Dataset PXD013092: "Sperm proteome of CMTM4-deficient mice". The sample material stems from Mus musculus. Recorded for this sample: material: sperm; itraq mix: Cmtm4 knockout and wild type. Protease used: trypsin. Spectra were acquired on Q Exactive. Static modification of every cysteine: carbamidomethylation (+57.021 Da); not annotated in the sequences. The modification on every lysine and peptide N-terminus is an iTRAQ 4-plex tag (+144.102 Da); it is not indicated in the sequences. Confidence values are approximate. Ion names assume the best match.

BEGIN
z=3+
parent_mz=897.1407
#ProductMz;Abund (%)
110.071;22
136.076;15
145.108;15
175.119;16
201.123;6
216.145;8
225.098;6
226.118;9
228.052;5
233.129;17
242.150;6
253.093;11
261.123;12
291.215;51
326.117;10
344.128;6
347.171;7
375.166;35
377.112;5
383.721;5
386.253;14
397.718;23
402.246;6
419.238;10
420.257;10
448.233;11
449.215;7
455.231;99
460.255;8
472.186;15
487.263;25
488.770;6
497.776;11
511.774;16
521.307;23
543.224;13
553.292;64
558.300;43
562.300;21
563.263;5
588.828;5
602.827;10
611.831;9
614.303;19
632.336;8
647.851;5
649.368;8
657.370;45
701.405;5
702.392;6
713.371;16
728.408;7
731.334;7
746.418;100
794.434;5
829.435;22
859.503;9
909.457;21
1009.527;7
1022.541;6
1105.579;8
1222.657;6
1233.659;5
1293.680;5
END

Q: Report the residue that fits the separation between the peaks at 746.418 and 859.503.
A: The two peaks differ by 113.085; this matches leucine or isoleucine (L/I), residue mass 113.084.

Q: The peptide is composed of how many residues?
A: The peptide has 21 residues.

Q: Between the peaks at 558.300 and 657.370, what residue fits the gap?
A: Gap: 99.070 | Match: valine (V) | Residue mass: 99.068

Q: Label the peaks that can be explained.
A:
110.071,imm. H
136.076,imm. Y
145.108,intact tag
201.123,internal TV
225.098,internal HD-CO
226.118,internal PQ
233.129,internal YP-CO
253.093,internal HD
261.123,internal YP
291.215,y1
375.166,internal PYN
397.718,b6^2+
402.246,y2-H2O
420.257,y2
455.231,b7^2+
487.263,b3
511.774,b8^2+
521.307,y3
553.292,b9-H2O^2+
558.300,b4
562.300,b9^2+
602.827,b10-H2O^2+
611.831,b10^2+
632.336,y4-NH3
649.368,y4
657.370,b5
728.408,y5-H2O
746.418,y5
794.434,b6
859.503,y6
909.457,b7
1022.541,b8
1105.579,b9-H2O
1222.657,b10
1233.659,y9
1293.680,b11

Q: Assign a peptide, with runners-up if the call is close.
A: {"NLDAVHDITVAYPYNIPQTEK": "very strong, 99%"}

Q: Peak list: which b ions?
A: b3, b4, b5, b6, b7, b8, b9, b10 and b11.

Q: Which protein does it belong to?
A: Lysocardiolipin acyltransferase 1 (Lclat1, Q3UN02), residues 212 to 232.

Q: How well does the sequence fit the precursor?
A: 0.0 ppm, based on a calculated m/z of 897.1407.

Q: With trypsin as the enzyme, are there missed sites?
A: None.